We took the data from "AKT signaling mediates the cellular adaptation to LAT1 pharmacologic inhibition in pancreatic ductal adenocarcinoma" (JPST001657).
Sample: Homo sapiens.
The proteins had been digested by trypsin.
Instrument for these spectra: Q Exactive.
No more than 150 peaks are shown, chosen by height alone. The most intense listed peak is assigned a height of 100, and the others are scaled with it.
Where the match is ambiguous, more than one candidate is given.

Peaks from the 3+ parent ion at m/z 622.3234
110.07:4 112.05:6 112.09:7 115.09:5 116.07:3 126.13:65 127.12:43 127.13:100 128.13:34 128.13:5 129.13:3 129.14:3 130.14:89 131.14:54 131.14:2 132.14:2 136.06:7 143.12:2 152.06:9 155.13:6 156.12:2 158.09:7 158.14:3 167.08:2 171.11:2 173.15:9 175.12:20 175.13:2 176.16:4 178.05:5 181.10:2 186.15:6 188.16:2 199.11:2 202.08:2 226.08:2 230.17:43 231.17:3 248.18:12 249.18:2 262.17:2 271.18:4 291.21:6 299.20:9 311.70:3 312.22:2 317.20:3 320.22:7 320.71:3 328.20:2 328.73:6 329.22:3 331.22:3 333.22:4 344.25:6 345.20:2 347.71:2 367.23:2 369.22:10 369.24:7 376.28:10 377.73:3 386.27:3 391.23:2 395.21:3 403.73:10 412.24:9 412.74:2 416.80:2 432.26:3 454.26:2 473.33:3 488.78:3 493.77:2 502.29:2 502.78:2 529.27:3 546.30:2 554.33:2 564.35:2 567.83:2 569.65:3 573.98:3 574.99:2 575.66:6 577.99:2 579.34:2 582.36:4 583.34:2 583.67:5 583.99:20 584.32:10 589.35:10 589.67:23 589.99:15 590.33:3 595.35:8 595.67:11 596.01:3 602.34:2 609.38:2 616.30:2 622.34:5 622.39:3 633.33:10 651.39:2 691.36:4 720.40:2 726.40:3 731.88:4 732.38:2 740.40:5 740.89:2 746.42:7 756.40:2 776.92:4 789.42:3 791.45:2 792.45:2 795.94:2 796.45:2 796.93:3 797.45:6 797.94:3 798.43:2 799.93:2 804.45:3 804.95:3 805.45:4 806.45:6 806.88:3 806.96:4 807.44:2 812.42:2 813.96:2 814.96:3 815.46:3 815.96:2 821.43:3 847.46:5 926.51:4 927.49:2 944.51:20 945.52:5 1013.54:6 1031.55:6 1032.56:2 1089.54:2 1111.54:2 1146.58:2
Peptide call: (tmt)-RPRDS(ph)PTLSNSGIR
ID confidence: almost certain
Other possibilities: -
Bond coverage: 10 of 13
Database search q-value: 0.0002
Taxon: Homo sapiens
Stretches of unproven order: P2-R3, S11-I13
Labelled peaks: 175.12 is y1, 432.26 is y4, 546.30 is y5, 633.33 is y6, 746.42 is y7, 847.46 is y8, 944.51 is y9, 386.27 is b1, 320.22 is b3++, 377.73 is b4++, 158.09 is y1-NH3, 271.18 is y2-NH3, 328.20 is y3-NH3, 529.27 is y5-NH3, 616.30 is y6-NH3, 926.51 is y9-H2O, 927.49 is y9-NH3, 1013.54 is y10-H3PO4, 691.36 is y13-H3PO4++, 311.70 is b3-NH3++, 369.22 is b4-NH3++, 412.24 is b5-H3PO4++, 740.40 is b12-H3PO4++, 796.93 is b13-H3PO4++, 589.67 is prec-H3PO4+++, 112.09 is imm R-NH3, 230.17 is cleaved tag, 126.13 is reporter, 127.12 is reporter, 127.13 is reporter, 128.13 is reporter, 128.13 is reporter, 129.13 is reporter, 129.14 is reporter, 130.14 is reporter, 131.14 is reporter, 131.14 is reporter, 132.14 is reporter isotope, 231.17 is cleaved tag isotope, 412.74 is b5-H3PO4++ isotope, 740.89 is b12-H3PO4++ isotope, 945.52 is y9 isotope